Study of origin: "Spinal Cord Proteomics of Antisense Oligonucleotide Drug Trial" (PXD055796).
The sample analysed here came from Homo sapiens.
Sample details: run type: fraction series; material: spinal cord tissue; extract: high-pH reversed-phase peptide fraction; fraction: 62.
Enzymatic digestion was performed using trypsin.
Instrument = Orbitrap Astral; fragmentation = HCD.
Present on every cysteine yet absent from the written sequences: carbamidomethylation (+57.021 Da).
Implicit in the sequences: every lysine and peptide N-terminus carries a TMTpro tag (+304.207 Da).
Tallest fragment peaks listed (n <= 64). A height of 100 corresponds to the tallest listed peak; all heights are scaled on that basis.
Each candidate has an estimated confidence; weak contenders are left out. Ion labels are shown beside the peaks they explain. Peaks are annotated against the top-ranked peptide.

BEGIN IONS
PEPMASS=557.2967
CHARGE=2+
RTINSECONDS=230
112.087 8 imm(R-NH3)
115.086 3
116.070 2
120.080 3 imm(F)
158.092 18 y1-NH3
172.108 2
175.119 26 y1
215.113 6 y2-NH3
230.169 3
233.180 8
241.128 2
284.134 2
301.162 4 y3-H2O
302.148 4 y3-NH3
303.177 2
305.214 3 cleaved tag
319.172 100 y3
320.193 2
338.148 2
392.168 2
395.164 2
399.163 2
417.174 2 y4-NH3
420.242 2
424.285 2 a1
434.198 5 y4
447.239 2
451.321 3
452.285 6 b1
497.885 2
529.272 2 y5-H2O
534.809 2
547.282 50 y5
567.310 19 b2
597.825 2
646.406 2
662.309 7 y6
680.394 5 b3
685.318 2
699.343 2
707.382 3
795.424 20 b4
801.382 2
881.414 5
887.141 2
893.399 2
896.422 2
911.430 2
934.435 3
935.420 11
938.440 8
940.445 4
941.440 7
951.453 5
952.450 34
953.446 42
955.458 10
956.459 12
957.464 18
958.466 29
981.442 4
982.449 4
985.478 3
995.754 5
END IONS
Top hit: FDIDSGR, probability 0.98
Elemental formula: C42[13C]7H77N11[15N]2O16
Error: +0.2 ppm
Intensity explained: 52%
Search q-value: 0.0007
Order not shown by the fragments: S5-G6